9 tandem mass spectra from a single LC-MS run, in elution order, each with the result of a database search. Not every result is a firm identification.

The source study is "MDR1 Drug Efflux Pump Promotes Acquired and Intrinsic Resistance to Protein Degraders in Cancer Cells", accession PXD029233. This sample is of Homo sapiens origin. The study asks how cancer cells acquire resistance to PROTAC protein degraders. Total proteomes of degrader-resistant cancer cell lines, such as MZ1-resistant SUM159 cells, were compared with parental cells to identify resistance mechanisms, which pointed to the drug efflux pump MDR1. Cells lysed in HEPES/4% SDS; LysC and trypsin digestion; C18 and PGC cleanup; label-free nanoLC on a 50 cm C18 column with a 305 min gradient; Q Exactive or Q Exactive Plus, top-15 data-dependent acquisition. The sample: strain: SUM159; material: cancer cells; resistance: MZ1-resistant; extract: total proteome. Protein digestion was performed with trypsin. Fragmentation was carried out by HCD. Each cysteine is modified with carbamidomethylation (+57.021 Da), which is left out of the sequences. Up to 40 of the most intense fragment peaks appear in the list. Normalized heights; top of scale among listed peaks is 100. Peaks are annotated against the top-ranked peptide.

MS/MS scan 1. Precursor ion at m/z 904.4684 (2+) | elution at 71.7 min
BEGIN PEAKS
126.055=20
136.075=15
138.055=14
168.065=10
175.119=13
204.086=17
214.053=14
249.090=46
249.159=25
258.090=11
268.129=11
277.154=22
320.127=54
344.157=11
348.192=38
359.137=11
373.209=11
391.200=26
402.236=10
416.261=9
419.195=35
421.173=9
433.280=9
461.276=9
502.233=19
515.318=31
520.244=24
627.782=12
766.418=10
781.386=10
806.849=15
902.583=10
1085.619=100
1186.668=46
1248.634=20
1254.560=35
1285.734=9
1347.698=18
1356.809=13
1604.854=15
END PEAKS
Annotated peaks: nothing assigned
First choice: no confident match

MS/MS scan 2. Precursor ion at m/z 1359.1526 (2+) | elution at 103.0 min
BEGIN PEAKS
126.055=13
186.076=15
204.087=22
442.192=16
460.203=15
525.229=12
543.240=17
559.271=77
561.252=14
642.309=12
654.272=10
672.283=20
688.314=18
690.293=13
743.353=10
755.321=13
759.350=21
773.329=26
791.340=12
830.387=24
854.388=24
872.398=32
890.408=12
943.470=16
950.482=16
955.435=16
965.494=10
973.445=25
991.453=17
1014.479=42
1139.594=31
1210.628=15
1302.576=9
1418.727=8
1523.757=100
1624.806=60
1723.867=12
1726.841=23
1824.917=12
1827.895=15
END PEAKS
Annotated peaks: nothing assigned
First choice: unidentified

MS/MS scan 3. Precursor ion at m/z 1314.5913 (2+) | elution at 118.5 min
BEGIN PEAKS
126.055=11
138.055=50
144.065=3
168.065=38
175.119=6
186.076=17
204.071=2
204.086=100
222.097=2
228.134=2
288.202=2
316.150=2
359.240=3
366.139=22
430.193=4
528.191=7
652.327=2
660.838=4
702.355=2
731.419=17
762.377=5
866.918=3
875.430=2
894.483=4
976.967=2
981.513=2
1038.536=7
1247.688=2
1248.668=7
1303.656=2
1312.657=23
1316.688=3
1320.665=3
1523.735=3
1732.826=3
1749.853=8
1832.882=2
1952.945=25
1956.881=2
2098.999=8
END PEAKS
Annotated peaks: 175.12 is y1 | 288.20 is y2 | 359.24 is y3 | 731.42 is y6 | 894.48 is y7 | 981.51 is y8 | 1038.54 is y9 | 1320.67 is y12 | 660.84 is y12++ | 316.15 is b3 | 430.19 is b4 | 652.33 is y12-NH3++ | 138.06 is HexNAc fragment oxonium | 144.07 is HexNAc fragment oxonium | 168.07 is HexNAc-2H2O oxonium | 186.08 is HexNAc-H2O oxonium | 204.09 is HexNAc oxonium | 366.14 is HexHexNAc oxonium | 528.19 is Hex2HexNAc oxonium | 875.43 is Y0++ | 976.97 is Y1++ | 1749.85 is Y0 | 1952.95 is Y1 | 2099.00 is Y1+Fuc | 228.13 is internal-LN
First choice: SDLNPAN[Glycan:HexNAc2Hex2Fuc1]GSYPFQALR at M+2, probability 0.90
Species: Homo sapiens

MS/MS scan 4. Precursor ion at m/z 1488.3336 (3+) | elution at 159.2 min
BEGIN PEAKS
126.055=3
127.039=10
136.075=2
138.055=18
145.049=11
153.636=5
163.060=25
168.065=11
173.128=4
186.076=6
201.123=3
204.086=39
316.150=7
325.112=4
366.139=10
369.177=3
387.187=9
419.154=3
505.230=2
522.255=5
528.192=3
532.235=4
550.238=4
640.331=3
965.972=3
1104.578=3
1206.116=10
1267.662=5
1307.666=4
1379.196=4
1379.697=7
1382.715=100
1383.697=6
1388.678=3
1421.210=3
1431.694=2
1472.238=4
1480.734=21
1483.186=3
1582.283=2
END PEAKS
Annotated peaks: nothing assigned
First choice: none found

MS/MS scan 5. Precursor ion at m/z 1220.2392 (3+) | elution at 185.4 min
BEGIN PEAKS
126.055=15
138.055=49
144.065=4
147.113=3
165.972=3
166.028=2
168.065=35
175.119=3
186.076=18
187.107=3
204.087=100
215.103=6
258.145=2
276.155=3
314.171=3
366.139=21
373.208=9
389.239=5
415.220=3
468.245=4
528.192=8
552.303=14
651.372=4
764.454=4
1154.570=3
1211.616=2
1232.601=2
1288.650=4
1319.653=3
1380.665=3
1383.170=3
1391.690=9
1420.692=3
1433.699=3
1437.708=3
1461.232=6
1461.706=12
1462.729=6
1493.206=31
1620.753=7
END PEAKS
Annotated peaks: nothing assigned
First choice: unidentified

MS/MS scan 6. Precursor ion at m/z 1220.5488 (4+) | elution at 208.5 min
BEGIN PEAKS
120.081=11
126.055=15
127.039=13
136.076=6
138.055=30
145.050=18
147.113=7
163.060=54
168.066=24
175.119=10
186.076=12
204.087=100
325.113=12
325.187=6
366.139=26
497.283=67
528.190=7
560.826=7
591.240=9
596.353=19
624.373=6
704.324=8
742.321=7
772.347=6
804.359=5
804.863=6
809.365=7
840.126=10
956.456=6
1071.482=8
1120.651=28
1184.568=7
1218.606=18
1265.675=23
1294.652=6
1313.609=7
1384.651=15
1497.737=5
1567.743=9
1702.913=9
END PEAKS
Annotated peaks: nothing assigned
First choice: no peptide assigned

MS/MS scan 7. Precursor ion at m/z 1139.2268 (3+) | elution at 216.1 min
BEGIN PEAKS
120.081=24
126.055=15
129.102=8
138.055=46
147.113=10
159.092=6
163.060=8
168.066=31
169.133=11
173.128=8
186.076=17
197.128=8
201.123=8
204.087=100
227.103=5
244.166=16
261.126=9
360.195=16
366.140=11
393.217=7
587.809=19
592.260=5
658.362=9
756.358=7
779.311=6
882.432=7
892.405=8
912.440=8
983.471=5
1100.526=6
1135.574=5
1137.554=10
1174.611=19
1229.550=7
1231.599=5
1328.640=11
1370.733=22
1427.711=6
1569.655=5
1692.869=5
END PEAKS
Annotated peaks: nothing assigned
First choice: no confident match

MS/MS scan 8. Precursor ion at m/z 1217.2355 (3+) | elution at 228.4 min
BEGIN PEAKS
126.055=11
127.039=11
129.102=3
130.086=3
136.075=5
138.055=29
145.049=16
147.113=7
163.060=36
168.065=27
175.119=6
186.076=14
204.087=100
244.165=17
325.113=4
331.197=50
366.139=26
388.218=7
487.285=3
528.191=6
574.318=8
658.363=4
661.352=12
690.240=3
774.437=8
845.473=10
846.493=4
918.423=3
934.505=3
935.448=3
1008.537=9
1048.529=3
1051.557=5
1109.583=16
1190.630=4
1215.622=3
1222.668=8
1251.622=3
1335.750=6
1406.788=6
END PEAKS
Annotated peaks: nothing assigned
First choice: not identified

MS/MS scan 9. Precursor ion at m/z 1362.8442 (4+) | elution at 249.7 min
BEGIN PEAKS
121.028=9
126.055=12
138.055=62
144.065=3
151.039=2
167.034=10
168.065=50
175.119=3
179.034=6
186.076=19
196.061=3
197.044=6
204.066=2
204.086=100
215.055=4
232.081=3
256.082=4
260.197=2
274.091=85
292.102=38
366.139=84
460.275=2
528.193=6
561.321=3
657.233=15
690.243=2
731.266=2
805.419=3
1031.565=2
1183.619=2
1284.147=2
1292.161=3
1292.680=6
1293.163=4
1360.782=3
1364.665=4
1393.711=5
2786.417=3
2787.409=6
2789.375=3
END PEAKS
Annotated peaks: 260.20 is y2 | 460.28 is y4 | 561.32 is y5 | 1031.57 is y9 | 805.42 is b7 | 138.06 is HexNAc fragment oxonium | 144.07 is HexNAc fragment oxonium | 168.07 is HexNAc-2H2O oxonium | 186.08 is HexNAc-H2O oxonium | 204.09 is HexNAc oxonium | 366.14 is HexHexNAc oxonium | 528.19 is Hex2HexNAc oxonium | 1292.16 is Y0++ | 1393.71 is Y1++ | 2786.42 is Y1 | 2787.41 is Y1 isotope
First choice: FAPNIYVLDYLNETQQLTAELK plus an N-glycan near 2864 Da; its composition is open, taking the precursor as the M+1 isotope peak, probability 0.90